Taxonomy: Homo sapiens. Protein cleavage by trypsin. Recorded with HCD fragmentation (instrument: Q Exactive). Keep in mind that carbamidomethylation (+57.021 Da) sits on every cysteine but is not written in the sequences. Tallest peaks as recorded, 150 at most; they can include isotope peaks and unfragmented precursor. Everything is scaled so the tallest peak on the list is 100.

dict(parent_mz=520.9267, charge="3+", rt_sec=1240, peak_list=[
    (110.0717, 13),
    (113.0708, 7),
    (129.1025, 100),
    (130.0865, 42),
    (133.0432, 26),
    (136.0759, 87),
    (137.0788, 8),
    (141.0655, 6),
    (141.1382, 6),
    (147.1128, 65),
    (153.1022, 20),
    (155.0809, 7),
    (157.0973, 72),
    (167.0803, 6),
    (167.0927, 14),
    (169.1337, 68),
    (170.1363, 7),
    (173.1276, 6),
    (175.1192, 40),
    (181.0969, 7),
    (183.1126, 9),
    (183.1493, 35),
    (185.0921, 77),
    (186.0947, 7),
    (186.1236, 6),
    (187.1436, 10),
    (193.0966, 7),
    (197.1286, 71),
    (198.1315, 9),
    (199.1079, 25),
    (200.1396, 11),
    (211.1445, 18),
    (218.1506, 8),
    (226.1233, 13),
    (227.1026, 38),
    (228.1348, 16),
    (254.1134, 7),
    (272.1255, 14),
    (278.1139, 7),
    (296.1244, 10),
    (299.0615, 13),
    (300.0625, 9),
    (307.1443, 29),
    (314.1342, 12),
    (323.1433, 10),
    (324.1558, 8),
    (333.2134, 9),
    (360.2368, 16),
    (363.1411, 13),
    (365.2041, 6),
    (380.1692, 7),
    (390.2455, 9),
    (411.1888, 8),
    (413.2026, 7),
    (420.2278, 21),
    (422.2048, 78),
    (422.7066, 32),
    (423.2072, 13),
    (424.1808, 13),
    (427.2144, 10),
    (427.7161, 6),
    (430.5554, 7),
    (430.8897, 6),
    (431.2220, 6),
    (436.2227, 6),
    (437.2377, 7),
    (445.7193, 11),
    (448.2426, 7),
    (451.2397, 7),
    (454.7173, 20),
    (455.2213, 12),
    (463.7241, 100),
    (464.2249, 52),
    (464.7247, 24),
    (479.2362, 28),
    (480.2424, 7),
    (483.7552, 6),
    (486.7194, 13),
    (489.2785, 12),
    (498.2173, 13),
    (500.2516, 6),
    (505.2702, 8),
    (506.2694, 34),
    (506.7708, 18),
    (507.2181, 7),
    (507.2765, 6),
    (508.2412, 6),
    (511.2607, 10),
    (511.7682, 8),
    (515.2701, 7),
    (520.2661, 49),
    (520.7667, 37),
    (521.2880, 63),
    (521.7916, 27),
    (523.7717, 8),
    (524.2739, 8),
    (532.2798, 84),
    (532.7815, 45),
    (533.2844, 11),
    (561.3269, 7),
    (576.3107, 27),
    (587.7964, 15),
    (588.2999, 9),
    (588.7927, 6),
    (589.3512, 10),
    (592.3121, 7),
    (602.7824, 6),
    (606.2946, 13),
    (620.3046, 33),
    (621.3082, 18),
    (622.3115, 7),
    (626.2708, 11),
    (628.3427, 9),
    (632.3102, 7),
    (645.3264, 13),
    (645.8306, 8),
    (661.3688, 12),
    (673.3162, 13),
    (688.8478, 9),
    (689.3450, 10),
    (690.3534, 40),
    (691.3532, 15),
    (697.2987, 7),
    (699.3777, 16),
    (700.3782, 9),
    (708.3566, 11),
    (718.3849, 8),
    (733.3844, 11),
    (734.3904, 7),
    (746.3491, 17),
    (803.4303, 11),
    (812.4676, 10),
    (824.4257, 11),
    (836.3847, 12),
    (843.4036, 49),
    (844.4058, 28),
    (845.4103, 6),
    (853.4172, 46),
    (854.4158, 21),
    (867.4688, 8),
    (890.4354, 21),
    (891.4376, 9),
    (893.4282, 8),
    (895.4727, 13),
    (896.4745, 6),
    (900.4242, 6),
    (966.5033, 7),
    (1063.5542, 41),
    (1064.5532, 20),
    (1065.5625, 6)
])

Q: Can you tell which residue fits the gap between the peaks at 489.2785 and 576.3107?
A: The interval measures 87.0322 and matches serine (S), residue mass 87.0320.

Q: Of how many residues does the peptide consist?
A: Residues: 14.

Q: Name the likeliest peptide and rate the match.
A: SPSPEPIYNSEGKR (0.99)

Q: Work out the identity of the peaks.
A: 175.1192 y1, 360.2368 y3, 489.2785 y4, 576.3107 y5, 690.3534 y6, 853.4172 y7, 427.2144 y7²⁺, 966.5033 y8, 483.7552 y8²⁺, 1063.5542 y9, 532.2798 y9²⁺, 645.3264 y11²⁺, 430.5554 y11³⁺, 688.8478 y12²⁺, 185.0921 b2, 272.1255 b3, 498.2173 b5, 708.3566 b7, 836.3847 y7-NH3, 523.7717 y9-NH3²⁺, 587.7964 y10-H2O²⁺, 167.0803 b2-H2O, 254.1134 b3-H2O, 157.0973 a2, 296.1244 SPE-H2O internal, 314.1342 SPE internal, 324.1558 PEP internal, 411.1888 PSPE internal, 437.2377 PEPI internal, 508.2412 PSPEP internal, 136.0759 imm Y, 137.0788 imm Y+i, 186.0947 b2+i, 427.7161 y7²⁺+i, 430.8897 y11³⁺+i, 431.2220 y11³⁺+2i, 524.2739 y9-NH3²⁺+i, 532.7815 y9²⁺+i, 533.2844 y9²⁺+2i, 588.2999 y10-H2O²⁺+i, 645.8306 y11²⁺+i, 689.3450 y12²⁺+i, 691.3532 y6+i, 854.4158 y7+i, 1064.5532 y9+i, 1065.5625 y9+2i